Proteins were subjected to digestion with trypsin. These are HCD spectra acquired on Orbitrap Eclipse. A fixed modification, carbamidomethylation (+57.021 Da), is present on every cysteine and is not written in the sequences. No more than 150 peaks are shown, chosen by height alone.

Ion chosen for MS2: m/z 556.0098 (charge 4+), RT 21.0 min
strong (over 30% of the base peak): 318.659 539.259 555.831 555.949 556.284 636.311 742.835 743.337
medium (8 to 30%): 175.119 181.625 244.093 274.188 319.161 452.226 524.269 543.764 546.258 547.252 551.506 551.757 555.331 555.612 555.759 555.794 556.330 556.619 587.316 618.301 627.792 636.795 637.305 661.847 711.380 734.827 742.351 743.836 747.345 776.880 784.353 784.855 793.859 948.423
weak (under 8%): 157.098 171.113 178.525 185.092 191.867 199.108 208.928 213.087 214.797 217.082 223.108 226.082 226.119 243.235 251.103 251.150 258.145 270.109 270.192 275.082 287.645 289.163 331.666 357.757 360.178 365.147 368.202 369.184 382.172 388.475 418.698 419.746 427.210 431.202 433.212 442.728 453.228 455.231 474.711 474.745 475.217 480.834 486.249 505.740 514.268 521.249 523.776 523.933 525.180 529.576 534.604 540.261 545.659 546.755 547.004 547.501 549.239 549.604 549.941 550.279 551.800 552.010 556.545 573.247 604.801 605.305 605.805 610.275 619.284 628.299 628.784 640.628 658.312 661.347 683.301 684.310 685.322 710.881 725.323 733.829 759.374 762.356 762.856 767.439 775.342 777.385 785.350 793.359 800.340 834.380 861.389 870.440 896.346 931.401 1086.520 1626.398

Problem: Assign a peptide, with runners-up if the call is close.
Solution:
- LREDNNKTDEGPDTPSYNR [high]

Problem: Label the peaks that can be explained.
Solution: {"636.311": "y5", "318.659": "y5++", "742.835": "b13++", "539.259": "y4", "743.337": "b13++ 13C", "551.757": "precursor-NH3++++", "636.795": "b11++", "551.506": "precursor-H2O++++", "743.836": "b13++ 13C2", "319.161": "y5++ 13C", "175.119": "y1", "452.226": "y3", "784.353": "b14-H2O++", "627.792": "b11-H2O++", "742.351": "b6", "543.764": "b9++", "784.855": "b14-H2O++ 13C", "618.301": "y5-H2O", "793.859": "b14++ 13C", "540.261": "y4 13C", "628.299": "b11-H2O++ 13C", "733.829": "b13-H2O++", "223.108": "internal SY-CO", "486.249": "b8++", "793.359": "b14++", "834.380": "y7-H2O", "360.178": "y6-H2O++", "217.082": "internal TD", "725.323": "b6-NH3", "1086.520": "b9", "213.087": "internal PD", "552.010": "precursor-NH3++++ 13C", "619.284": "y5-NH3", "785.350": "b14-H2O++ 13C2", "270.109": "internal GPD", "289.163": "y2", "453.228": "y3 13C", "870.440": "b7", "365.147": "internal SYN", "270.192": "b2", "514.268": "b4", "685.322": "b12++", "521.249": "y4-H2O", "369.184": "y6++", "427.210": "b7-NH3++", "251.103": "internal SY", "171.113": "internal TP-CO", "199.108": "internal TP", "185.092": "internal PS", "157.098": "internal PS-CO"}